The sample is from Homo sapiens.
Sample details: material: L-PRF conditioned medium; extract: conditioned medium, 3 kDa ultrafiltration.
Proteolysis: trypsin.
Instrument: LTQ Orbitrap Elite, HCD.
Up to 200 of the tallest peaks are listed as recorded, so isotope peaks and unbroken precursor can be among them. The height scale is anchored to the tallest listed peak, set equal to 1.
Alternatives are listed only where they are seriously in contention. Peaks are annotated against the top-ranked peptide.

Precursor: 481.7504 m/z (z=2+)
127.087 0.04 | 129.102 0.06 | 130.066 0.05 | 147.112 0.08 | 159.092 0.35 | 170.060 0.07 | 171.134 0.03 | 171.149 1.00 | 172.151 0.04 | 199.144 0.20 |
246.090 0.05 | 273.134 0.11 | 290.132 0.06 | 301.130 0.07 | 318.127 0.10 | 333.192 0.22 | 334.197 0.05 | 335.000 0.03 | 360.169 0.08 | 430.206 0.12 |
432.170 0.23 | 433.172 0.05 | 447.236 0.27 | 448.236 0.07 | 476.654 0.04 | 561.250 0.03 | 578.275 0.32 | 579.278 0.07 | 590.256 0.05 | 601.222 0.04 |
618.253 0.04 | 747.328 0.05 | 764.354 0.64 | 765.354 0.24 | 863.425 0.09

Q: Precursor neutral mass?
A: 961.486 Da. Working: subtract the proton mass 1.00728 from the m/z, then multiply by 2.

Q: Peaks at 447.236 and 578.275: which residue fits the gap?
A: With a residue mass of 131.040, methionine (M) matches the gap of 131.039.

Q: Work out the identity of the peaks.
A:
129.102 y1-18
147.112 y1
159.092 immonium W
171.149 a2
172.151 a2 isotope
199.144 b2
246.090 internal MN
273.134 internal NW-28
290.132 internal WM-28
301.130 internal NW
318.127 internal WM
333.192 y2
334.197 y2 isotope
430.206 y3-17
432.170 internal WMN
433.172 internal WMN isotope
447.236 y3
448.236 y3 isotope
561.250 y4-17
578.275 y4
579.278 y4 isotope
618.253 internal WMNW
747.328 y5-17
764.354 y5
765.354 y5 isotope
863.425 y6

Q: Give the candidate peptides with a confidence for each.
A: VVWMNWK
ID confidence: 0.99
Lower-ranked matches: none in contention

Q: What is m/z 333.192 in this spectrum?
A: m/z 333.192 is y2: the last 2 residues (WK), charge 1+.

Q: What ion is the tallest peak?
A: The m/z 171.149 peak is a2, meaning the first 2 residues (VV), charge 1+, minus CO.

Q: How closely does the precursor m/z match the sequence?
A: m/z (calc) = 481.7495; error = +1.9 ppm.

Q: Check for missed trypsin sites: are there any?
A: The peptide contains none.